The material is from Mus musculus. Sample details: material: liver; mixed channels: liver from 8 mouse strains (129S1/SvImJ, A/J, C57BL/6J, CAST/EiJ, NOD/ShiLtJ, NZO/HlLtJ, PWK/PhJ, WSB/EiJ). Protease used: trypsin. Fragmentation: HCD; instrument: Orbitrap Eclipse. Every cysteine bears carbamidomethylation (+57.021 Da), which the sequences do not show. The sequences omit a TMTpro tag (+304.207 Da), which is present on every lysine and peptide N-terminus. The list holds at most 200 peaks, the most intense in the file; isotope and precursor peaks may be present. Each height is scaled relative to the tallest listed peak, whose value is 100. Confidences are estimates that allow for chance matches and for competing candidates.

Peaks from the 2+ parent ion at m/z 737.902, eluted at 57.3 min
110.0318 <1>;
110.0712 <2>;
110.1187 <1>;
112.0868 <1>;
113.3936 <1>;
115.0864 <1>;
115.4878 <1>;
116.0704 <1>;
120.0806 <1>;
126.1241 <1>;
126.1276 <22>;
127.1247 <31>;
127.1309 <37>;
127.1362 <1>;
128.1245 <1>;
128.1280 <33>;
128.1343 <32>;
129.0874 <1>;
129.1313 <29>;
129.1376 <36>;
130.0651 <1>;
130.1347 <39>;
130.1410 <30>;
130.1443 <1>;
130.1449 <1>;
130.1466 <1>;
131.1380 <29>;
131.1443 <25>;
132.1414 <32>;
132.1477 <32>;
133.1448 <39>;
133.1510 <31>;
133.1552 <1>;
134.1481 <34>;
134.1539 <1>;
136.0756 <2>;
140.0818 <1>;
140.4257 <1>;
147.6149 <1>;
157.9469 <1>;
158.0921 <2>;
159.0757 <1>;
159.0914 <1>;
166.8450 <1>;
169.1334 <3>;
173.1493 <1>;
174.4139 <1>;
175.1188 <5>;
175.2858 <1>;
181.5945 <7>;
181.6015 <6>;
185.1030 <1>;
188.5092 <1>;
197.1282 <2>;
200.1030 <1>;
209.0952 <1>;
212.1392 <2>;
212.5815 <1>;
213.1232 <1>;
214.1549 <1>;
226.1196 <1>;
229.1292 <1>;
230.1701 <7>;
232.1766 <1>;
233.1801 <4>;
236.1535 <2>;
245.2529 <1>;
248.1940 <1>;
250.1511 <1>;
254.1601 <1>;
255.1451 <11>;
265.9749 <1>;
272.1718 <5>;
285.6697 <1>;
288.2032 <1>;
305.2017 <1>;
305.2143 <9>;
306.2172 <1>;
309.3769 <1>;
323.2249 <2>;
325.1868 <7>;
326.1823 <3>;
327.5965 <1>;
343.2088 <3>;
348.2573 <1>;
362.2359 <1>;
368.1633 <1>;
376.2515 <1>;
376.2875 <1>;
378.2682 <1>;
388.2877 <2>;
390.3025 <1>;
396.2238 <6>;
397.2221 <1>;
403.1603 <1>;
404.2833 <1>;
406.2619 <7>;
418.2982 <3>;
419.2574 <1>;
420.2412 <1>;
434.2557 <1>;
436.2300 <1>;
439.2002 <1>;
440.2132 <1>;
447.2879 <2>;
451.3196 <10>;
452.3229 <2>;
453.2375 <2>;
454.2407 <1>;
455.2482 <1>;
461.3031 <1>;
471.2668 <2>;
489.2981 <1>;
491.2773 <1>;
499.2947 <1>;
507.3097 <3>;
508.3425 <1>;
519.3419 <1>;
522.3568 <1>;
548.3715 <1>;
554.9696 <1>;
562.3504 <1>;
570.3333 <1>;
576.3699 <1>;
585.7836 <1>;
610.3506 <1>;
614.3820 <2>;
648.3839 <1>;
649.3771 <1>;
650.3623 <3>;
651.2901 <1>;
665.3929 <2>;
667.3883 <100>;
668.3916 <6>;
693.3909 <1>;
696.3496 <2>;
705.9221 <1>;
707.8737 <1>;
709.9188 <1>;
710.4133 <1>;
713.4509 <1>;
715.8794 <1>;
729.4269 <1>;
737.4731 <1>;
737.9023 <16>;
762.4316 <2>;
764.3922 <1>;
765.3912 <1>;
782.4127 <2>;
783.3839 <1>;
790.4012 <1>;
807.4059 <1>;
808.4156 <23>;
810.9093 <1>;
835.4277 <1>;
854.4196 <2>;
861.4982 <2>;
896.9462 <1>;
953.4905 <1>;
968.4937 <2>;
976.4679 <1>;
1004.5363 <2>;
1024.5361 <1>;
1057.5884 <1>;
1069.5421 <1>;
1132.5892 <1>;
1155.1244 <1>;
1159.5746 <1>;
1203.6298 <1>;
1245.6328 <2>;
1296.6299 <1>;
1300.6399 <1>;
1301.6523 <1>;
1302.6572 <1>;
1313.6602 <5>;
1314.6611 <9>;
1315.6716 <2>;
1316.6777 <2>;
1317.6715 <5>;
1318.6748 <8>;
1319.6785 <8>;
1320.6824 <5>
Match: TTWDPVQAPR, probability 99%
Formula: C60[13C]7H104N16[15N]2O19 | Calculated monoisotopic mass: 1473.7901 Da | Matched intensity: 80% | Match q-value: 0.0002 | Taxon: Mus musculus | Neutral mass: 1473.789 Da
Assignments: 175.1188 is y1; 272.1718 is y2; 343.2088 is y3; 471.2668 is y4; 570.3333 is y5; 285.6697 is y5 2+; 667.3883 is y6; 782.4127 is y7; 968.4937 is y8; 1069.5421 is y9; 406.2619 is b1; 507.3097 is b2; 693.3909 is b3; 808.4156 is b4; 1004.5363 is b6; 1132.5892 is b7; 1203.6298 is b8; 158.0921 is y1-NH3; 254.1601 is y2-H2O; 255.1451 is y2-NH3; 326.1823 is y3-NH3; 650.3623 is y6-NH3; 489.2981 is b2-H2O; 790.4012 is b4-H2O; 378.2682 is a1; 665.3929 is a3; 737.9023 is precursor 2+; 169.1334 is internal PV-CO; 197.1282 is internal PV; 200.1030 is internal QA; 325.1868 is internal PVQ; 396.2238 is internal PVQA; 403.1603 is internal TWD; 440.2132 is internal DPVQ; 112.0868 is immonium R-NH3; 159.0914 is immonium W; 305.2143 is intact tag; 126.1241 is reporter ion; 126.1276 is reporter ion; 127.1247 is reporter ion; 127.1309 is reporter ion; 127.1362 is reporter ion; 128.1245 is reporter ion; 128.1280 is reporter ion; 128.1343 is reporter ion; 129.1313 is reporter ion; 129.1376 is reporter ion; 130.1347 is reporter ion; 130.1410 is reporter ion; 130.1443 is reporter ion; 130.1449 is reporter ion; 130.1466 is reporter ion; 131.1380 is reporter ion; 131.1443 is reporter ion; 132.1414 is reporter ion; 132.1477 is reporter ion; 133.1448 is reporter ion; 133.1510 is reporter ion; 133.1552 is reporter ion; 134.1481 is reporter ion; 134.1539 is reporter ion; 306.2172 is intact tag isotope; 668.3916 is y6 isotope